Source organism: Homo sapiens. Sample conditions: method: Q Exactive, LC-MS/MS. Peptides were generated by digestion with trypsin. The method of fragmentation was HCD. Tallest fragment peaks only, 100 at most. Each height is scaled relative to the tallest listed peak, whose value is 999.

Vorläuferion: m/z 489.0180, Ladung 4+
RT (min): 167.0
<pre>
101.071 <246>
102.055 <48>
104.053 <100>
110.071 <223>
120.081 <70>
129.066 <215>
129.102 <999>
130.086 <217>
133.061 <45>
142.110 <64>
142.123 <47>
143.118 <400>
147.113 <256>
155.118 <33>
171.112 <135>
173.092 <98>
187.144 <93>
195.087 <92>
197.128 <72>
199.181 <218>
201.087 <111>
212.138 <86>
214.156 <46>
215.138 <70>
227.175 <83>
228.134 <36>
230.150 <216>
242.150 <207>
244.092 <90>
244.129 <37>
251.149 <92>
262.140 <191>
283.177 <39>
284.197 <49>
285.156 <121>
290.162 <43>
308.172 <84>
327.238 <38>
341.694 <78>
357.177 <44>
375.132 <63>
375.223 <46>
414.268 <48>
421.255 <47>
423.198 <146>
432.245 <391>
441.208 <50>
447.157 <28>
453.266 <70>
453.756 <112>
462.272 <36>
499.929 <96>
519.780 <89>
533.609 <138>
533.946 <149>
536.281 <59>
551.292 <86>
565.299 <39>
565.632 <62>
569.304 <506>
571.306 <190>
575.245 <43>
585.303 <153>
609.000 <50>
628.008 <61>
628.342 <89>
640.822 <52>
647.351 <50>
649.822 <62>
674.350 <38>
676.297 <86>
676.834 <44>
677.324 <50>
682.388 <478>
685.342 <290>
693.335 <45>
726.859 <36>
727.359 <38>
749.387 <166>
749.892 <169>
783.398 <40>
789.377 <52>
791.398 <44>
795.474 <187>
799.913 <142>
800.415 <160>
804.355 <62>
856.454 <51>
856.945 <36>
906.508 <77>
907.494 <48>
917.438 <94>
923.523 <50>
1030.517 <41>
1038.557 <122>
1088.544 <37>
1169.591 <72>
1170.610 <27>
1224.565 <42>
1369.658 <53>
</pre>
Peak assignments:
- 147.11: y1 +K
- 262.14: y2 +D
- 375.22: y3 +L
- 432.25: y4 +G
- 569.30: y5 +H
- 285.16: y5++
- 682.39: y6 +L
- 341.69: y6++
- 228.13: y6+++
- 795.47: y7 +I
- 923.52: y8 +Q
- 462.27: y8++
- 1038.56: y9 +D
- 519.78: y9++
- 1169.59: y10 +M
- 585.30: y10++
- 649.82: y11++ +E
- 685.34: y12++ +A
- 749.39: y13++ +K
- 499.93: y13+++
- 799.91: y14++ +T
- 533.61: y14+++
- 856.45: y15++ +L
- 571.31: y15+++
- 609.00: y16+++ +L
- 628.01: y17+++ +G
- 129.07: b2 +AG
- 242.15: b3 +L
- 1030.52: b10
- 129.10: y1-H2O
- 130.09: y1-NH3
- 244.13: y2-H2O
- 551.29: y5-H2O
- 906.51: y8-NH3
- 453.27: y8-H2O++
- 453.76: y8-NH3++
- 640.82: y11-H2O++
- 676.83: y12-NH3++
- 791.40: y14-NH3++
- 101.07: a2
- 214.16: a3
- 143.12: internal-GL-CO
- 171.11: internal-GL
- 173.09: internal-AE-CO
- 187.14: internal-LT-CO
- 195.09: internal-HG
- 197.13: internal-LT-H2O
- 199.18: internal-LL-CO
- 201.09: internal-AE
- 212.14: internal-TK-H2O
- 215.14: internal-LT
- 227.18: internal-LL
- 230.15: internal-TK
- 244.09: internal-DQ
- 251.15: internal-LH
- 284.20: internal-GLL
- 308.17: internal-LHG
- 357.18: internal-DQI
- 375.13: internal-MDQ
- 414.27: internal-LTKA
- 421.26: internal-ILHG
- 423.20: internal-HGLD
- 447.16: internal-AEMD
- 102.06: imm. E
- 104.05: imm. M
- 110.07: imm. H
- 533.95: y14+++ iso1
- 628.34: y17+++ iso1
- 749.89: y13++ iso1
- 800.42: y14++ iso1
Likeliest peptide: AGLLTKAEMDQILHGLDK - firm, 99%
Mods: none; Molecular formula: C85H145N23O27S; Monoisotopic mass: 1952.0401 Da; Explained intensity: 87%; From protein: Argininosuccinate lyase (ASL, P04424); Organism: Homo sapiens; Stretches of unproven order: none